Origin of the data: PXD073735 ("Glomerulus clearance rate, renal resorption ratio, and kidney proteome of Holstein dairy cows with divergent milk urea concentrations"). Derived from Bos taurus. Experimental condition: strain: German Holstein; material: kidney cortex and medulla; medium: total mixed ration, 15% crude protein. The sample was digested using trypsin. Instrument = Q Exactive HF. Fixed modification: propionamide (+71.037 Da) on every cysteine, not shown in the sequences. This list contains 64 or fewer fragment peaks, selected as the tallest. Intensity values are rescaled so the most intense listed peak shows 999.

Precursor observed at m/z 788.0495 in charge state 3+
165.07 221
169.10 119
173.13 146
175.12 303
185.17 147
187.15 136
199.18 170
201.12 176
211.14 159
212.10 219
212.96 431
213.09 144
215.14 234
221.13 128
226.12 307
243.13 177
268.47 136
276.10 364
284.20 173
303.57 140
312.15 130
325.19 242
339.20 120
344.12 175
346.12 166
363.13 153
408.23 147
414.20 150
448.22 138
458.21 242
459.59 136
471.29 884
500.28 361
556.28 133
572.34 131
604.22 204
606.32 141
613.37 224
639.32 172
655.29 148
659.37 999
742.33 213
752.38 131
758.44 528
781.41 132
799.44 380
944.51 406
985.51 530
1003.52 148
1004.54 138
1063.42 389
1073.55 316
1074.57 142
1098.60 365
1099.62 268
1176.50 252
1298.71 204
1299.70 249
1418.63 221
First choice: AGMSMEQAQELLEWVSTPQVK (90%)
Modifications: none
Molecular formula: C102H164N26O34S2
Theoretical neutral mass: 2361.1345 Da
Mass error: -3.3 ppm
Share of listed intensity explained: 33%
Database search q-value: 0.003
Source protein: Glutathione S-transferase kappa (GSTK1, A0AAA9TW47)
Residues: 145-165
Taxon: Bos taurus
Annotated peaks: [(276.10, "internal GMS"), (325.19, "internal PQV"), (471.29, "y4"), (572.34, "y5"), (659.37, "y6"), (758.44, "y7"), (944.51, "y8"), (1063.42, "b10"), (1073.55, "y9"), (1176.50, "b11"), (1418.63, "b13")]